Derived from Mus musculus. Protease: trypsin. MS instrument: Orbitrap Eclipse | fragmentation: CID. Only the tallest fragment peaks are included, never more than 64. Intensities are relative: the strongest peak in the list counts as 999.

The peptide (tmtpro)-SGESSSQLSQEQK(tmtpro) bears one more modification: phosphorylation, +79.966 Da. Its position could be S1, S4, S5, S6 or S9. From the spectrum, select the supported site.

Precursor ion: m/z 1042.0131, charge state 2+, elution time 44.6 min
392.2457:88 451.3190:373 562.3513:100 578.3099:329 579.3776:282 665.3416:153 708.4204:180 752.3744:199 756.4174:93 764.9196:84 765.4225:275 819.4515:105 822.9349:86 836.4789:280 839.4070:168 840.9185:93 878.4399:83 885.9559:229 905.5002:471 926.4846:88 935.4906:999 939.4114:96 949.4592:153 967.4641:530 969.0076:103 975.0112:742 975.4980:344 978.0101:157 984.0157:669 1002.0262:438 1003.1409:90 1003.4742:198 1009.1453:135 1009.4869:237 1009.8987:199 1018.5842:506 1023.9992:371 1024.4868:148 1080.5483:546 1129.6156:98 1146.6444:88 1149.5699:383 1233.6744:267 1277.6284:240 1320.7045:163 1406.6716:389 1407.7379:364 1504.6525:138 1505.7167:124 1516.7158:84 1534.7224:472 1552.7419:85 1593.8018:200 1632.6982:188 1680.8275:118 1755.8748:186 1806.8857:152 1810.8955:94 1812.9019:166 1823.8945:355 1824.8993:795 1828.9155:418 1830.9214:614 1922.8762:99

S9 is the modified position, so the peptide reads (tmtpro)-SGESSSQLS(ph)QEQK(tmtpro). For b7 at 967.4641, y5 at 1003.4742 and b8 at 1080.5483, S9 gives a match and placement on S6 gives none. S9 accounts for b5 at 752.3744, b7 at 967.4641 and b8 at 1080.5483, which S5 cannot do. With the modification on S9 there is a fit to b5 at 752.3744, b7 at 967.4641 and b8 at 1080.5483; with it on S4 there is not.

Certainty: near certain, 99%
Identified fragments: y1 (451.3190); y2 (579.3776); y3 (708.4204); y4 (836.4789); y5 (1003.4742); y10 (1505.7167); b1 (392.2457); b3 (578.3099); b4 (665.3416); b5 (752.3744); b6 (839.4070); b7 (967.4641); b8 (1080.5483); b11 (1504.6525); b12 (1632.6982); y2-NH3 (562.3513); y4-NH3 (819.4515); y5-H3PO4 (905.5002); y6-H3PO4 (1018.5842); y7-H3PO4 (1146.6444); y8-H3PO4 (1233.6744); y9-H3PO4 (1320.7045); y10-H3PO4 (1407.7379); y12-H3PO4 (1593.8018); b7-H2O (949.4592); b9-H3PO4 (1149.5699); b10-H3PO4 (1277.6284); b11-H3PO4 (1406.6716); b12-H3PO4 (1534.7224)